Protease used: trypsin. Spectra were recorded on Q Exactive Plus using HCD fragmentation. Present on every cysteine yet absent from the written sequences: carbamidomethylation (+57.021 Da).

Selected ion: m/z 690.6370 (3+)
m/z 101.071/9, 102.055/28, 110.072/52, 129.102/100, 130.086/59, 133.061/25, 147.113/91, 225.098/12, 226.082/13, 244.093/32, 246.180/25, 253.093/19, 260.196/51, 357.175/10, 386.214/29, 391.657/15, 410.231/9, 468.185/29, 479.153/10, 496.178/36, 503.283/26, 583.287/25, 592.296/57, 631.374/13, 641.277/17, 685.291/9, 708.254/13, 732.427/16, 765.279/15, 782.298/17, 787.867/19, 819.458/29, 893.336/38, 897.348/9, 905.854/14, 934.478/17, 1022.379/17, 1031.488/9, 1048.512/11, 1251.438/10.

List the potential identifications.
DQDHPDGQENDSTKNEIK, probability 0.99

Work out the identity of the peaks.
ion	m/z
y1	147.113
y2	260.196
y4	503.283
y5	631.374
y6	732.427
y7	819.458
y7(2+)	410.231
y8	934.478
y14(2+)	787.867
b2	244.093
b4	496.178
b6	708.254
b7	765.279
b8	893.336
b9	1022.379
b11	1251.438
b16(2+)	905.854
y1-H2O	129.102
y1-NH3	130.086
y9-NH3	1031.488
b2-H2O	226.082
b4-NH3	479.153
b16-NH3(2+)	897.348
a4	468.185
internal DH-CO	225.098
internal DH	253.093
internal NEI	357.175
Imm-Q	101.071
Imm-E	102.055
Imm-H	110.072

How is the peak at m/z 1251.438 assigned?
The ion at m/z 1251.438 is b11, corresponding to the first 11 residues (DQDHPDGQEND), charge 1+.